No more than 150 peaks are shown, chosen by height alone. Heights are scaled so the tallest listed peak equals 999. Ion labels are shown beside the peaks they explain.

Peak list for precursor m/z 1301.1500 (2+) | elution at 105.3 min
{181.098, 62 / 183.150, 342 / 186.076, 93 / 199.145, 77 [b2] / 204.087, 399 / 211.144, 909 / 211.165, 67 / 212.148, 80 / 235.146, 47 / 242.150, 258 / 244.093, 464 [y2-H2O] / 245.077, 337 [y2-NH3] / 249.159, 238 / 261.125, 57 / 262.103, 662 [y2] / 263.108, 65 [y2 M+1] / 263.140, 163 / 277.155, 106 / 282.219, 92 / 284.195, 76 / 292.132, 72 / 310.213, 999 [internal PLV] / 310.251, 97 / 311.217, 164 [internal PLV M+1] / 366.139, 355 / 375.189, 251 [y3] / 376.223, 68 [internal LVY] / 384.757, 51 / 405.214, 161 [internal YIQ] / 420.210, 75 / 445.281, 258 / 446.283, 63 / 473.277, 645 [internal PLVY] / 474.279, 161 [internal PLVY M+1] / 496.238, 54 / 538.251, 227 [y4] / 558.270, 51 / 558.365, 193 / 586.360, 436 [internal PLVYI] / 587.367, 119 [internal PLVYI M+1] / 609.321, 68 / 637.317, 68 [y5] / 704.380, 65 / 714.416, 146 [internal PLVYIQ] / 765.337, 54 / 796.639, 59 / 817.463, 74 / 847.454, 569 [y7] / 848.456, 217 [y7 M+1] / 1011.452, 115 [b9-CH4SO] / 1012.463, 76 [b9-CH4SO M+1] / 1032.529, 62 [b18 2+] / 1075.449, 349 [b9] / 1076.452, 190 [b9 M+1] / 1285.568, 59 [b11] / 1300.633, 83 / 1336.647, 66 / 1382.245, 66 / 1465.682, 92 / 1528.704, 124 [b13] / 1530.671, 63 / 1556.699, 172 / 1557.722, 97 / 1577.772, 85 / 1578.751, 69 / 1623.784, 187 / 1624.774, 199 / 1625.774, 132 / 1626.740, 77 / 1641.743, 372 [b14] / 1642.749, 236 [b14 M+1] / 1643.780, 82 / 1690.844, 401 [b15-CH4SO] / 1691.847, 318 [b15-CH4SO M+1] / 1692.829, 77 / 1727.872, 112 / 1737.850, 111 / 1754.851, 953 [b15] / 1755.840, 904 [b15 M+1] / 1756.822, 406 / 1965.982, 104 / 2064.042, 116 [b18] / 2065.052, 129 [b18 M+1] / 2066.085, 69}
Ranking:
#1 VVSM(ox)DENFHPLNELIPLVYIQD, probability 85%
#2 VVSMDENFH(ox)PLNELIPLVYIQD, probability 5%
PTMs: oxidation on M4
Calculated monoisotopic mass: 2600.2832 Da
Precursor error: +0.8 ppm
Explained intensity: 60%
Taxon: Homo sapiens
Neutral mass: 2600.285 Da
Peptide ends: one end was not made by the enzyme
Stretches of unproven order: S3-H9, P10-L11, N12-E13, P16-L17, Q21-D22

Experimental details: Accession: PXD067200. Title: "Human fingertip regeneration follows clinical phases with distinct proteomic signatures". organism=Homo sapiens. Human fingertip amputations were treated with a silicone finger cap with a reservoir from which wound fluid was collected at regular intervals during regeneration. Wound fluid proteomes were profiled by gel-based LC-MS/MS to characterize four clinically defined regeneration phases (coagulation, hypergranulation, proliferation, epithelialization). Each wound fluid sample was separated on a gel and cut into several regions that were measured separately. Experimental condition: material: wound fluid; clinical group: fingertip amputation wound; treatment: silicone finger cap. Enzyme used for proteolysis: trypsin. Measured on Q Exactive HF.